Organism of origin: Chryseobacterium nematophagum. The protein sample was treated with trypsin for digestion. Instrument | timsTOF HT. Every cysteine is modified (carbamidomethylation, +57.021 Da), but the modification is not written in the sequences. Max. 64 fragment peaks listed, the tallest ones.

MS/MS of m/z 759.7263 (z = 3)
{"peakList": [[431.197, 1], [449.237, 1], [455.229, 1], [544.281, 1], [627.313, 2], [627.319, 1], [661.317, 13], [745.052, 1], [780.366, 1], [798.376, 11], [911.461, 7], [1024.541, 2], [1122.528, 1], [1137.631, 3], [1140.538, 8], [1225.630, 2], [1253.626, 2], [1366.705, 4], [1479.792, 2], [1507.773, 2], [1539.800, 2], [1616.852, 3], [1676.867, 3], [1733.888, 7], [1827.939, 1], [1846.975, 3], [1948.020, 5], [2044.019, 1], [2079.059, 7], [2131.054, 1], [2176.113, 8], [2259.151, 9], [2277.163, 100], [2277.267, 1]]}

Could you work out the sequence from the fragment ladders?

A precursor at m/z 759.7263 with charge 3+ means a neutral mass of 2276.157 Da.

y-ion ladder, read starting at the C-terminus, from H2O plus a proton (19.018):
y(n) 449.237: +430.219 = a gap of unknown composition
y(n) 661.317: +212.080 = tentatively D + P, order unknown
y(n) 798.376: +137.059 = H
y(n) 911.461: +113.085 = L/I
y(n) 1024.541: +113.080 = L/I
y(n) 1137.631: +113.090 = L/I
y(n) 1539.800: +402.169 = a gap of unknown composition
y(n) 1676.867: +137.067 = H
y(n) 1733.888: +57.021 = G
y(n) 1846.975: +113.087 = L/I
y(n) 1948.020: +101.045 = T
y(n) 2079.059: +131.039 = M
y(n) 2176.113: +97.054 = P
From the last y ion to the intact peptide (MH+): 101.05 = T

b ladder, read from the N-terminal end, beginning with a proton (1.007):
b(n) 431.197: +430.190 = a gap of unknown composition
b(n) 544.281: +113.084 = L/I
b(n) 1140.538: +596.257 = a gap of unknown composition
b(n) 1253.626: +113.088 = L/I
b(n) 1366.705: +113.079 = L/I
b(n) 1479.792: +113.087 = L/I
b(n) 1616.852: +137.060 = H
b(n) 2044.019: +427.167 = a gap of unknown composition
b(n) 2131.054: +87.035 = S
From the end of the b ladder to the whole peptide (MH+, less water): 128.10 = K

b 2044.019 plus y 449.237 differs from the neutral mass plus two protons by 215.08 = tentatively N + T, or Q + S, order unknown

These steps get as far as TPMTLGH(402.169 Da)LLLH(212.080 Da)(215.08 Da)SK, leaving the gaps open. I and L are not distinguished.

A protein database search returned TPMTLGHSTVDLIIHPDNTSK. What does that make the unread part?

STVD weighs 402.175, for the gap of 402.169.
PD weighs 212.080, for the gap of 212.080.
NT weighs 215.091, for the gap of 215.08.
Calculated mass 2276.147 Da; observed 2276.157 Da.

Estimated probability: 99%
Matched peaks: {"b_4": 431.197, "y_4": 449.237, "b_5": 544.281, "b_12²⁺": 627.313, "y_6": 661.317, "y_7-H2O": 780.366, "y_7": 798.376, "y_8": 911.461, "y_9": 1024.541, "b_11-H2O": 1122.528, "y_10": 1137.631, "b_11": 1140.538, "a_12": 1225.630, "b_12": 1253.626, "b_13": 1366.705, "b_14": 1479.792, "y_14": 1539.800, "b_15": 1616.852, "y_15": 1676.867, "y_16": 1733.888, "y_17": 1846.975, "y_18": 1948.020, "b_19": 2044.019, "y_19": 2079.059, "b_20": 2131.054, "y_20": 2176.113, "precursor": 2277.163}